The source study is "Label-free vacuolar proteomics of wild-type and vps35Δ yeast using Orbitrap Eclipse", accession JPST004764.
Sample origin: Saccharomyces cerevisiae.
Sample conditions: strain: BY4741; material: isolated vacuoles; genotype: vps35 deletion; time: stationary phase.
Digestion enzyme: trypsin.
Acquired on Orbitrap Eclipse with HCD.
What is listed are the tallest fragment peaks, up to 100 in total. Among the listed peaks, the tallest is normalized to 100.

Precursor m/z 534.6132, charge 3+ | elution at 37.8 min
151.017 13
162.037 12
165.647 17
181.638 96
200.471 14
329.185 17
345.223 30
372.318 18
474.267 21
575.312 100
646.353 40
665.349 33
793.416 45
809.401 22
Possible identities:
#1 TALHLEQYATEGLR, 90%
Calculated mass: 1600.8209 Da
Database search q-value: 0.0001
Protein: Phospholipid-transporting ATPase DNF1 (DNF1, P32660)
Protein positions: 896-909
Protein's organism: Saccharomyces cerevisiae
Precursor neutral mass: 1600.818 Da
Order not shown by the fragments: T1-E6, G12-R14
Peak labels: 345.22 is y3 | 474.27 is y4 | 575.31 is y5 | 646.35 is y6 | 665.35 is b6 | 793.42 is b7 | 809.40 is y7